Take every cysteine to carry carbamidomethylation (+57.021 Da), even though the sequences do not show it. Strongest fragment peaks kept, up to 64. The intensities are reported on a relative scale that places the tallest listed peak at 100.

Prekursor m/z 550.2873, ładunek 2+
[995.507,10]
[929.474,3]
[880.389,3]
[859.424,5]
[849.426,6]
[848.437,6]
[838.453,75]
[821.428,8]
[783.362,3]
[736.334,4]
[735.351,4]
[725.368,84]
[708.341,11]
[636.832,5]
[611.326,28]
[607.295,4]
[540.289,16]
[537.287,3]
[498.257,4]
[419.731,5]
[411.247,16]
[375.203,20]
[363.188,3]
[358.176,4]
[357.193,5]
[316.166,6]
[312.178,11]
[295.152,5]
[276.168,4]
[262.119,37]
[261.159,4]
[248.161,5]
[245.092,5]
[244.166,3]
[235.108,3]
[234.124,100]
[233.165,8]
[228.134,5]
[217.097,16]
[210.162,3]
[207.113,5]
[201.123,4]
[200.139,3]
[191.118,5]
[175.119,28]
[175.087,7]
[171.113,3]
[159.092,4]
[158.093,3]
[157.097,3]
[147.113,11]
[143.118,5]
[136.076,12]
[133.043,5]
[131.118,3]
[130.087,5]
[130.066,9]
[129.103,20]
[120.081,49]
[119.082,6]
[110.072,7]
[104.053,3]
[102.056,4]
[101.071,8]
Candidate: NFLNAEVHR
How sure: confident
Formula: C48H74N16O14
Precursor mass error: +2.7 ppm
Cleavages seen: 7 of 8
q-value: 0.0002
Protein: Amine oxidase (LOC116296883, A0A6P8HWT9)
Stretches of unproven order: N1-F2
Ions assigned: 175.119 = y1, 312.178 = y2, 411.247 = y3, 540.289 = y4, 611.326 = y5, 725.368 = y6, 363.188 = y6^2, 838.453 = y7, 419.731 = y7^2, 262.119 = b2, 375.203 = b3, 158.093 = y1-17, 295.152 = y2-17, 708.341 = y6-17, 821.428 = y7-17, 245.092 = b2-17, 357.193 = b3-18, 358.176 = b3-17, 234.124 = a2, 200.139 = int. LN-28, 228.134 = int. LN, 233.165 = int. FL-28, 261.159 = int. FL, 102.056 = imm. E, 110.072 = imm. H, 120.081 = imm. F

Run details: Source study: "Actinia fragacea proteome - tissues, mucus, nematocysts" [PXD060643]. Sample: Actinia fragacea. Experimental condition: extract: SDT buffer protein extract, trypsin digest. Digestion protease: trypsin. Mass spectrometer Q Exactive HF, fragmentation HCD.